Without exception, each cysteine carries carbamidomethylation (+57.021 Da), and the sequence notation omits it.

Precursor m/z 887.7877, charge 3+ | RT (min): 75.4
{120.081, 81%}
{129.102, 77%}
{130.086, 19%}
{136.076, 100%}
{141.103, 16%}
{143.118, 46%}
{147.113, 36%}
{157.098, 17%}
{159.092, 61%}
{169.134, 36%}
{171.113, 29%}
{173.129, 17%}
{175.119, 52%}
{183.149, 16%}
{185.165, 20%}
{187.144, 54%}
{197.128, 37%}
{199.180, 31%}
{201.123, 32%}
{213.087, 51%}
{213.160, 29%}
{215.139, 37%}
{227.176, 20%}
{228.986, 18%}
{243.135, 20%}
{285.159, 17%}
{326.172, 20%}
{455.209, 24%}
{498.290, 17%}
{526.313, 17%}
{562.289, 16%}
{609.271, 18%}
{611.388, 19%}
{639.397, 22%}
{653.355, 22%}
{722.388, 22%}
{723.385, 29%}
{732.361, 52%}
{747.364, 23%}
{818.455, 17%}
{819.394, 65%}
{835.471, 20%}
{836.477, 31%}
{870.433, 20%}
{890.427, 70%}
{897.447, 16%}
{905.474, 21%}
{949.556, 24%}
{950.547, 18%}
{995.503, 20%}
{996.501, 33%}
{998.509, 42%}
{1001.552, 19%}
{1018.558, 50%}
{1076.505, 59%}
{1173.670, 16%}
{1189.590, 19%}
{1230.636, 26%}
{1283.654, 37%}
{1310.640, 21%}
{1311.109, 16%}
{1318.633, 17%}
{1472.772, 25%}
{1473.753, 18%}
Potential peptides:
1. FKALTQDSLPEIEIWASPEDMLK | probable, 90%
Mods: none | Elemental formula: C121H189N27O38S | Theoretical neutral mass: 2660.3408 Da | Precursor error: +0.2 ppm | Bonds covered: 8 of 22 | Precursor neutral mass: 2660.341 Da
Ions assigned: 120.08 immonium F, 129.10 y_1-H2O, 130.09 y_1-NH3, 147.11 y_1, 159.09 immonium W, 732.36 y_6, 819.39 y_7, 890.43 y_8, 1076.51 y_9, 1189.59 y_10, 1230.64 b_11, 1318.63 y_11, 1472.77 b_13

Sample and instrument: Recorded for this sample: organism: Metallosphaera javensis; material: whole cells; treatment: none (host monoculture). Peptides were produced with trypsin as the protease. MS2 spectra: HCD, acquired on Orbitrap Exploris 480.